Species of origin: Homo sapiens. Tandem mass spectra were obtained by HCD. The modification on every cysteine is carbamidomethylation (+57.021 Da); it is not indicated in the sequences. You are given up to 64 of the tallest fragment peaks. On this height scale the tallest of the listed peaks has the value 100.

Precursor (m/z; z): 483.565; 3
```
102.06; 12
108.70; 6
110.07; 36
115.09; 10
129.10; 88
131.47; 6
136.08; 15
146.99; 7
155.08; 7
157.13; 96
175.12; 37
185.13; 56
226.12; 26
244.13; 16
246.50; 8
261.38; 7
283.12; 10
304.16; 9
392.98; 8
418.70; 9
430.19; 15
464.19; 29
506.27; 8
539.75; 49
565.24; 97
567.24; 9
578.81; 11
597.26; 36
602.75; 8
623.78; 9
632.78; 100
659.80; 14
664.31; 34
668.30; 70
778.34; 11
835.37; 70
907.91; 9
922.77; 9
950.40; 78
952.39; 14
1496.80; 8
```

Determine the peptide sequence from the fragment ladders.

The 3+ precursor at m/z 483.565 corresponds to a neutral mass of 1447.673 Da.

y series, reading in from the C-terminus, initial value water plus a proton (19.018):
y1 175.12: +156.10 = R
y2 304.16: +129.04 = E
y3 464.19: +160.03 = C(+57.02)
y4 565.24: +101.05 = T
y5 664.31: +99.07 = V
y6 778.34: +114.03 = N
y7 835.37: +57.03 = G
y8 950.40: +115.03 = D
Interval from the last y ion to the full peptide (MH+): 498.28 = residues left unassigned

These steps get as far as [498.28]DGNVTCER, leaving the gaps open.

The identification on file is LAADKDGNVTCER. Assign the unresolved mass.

LAADK accounts for the 498.28 gap (calc. 498.280).
Its calculated mass is 1447.673 Da, and the precursor gives 1447.673.

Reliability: high
Identified fragments: 102.06 -> imm E; 157.13 -> a2; 175.12 -> y1; 185.13 -> b2; 244.13 -> internal DK; 283.12 -> y4++; 304.16 -> y2; 430.19 -> internal ADKD; 464.19 -> y3; 539.75 -> y9++; 565.24 -> y4; 597.26 -> y10++; 623.78 -> y11-H2O++; 632.78 -> y11++; 659.80 -> y12-NH3++; 664.31 -> y5; 668.30 -> y12++; 778.34 -> y6; 835.37 -> y7; 950.40 -> y8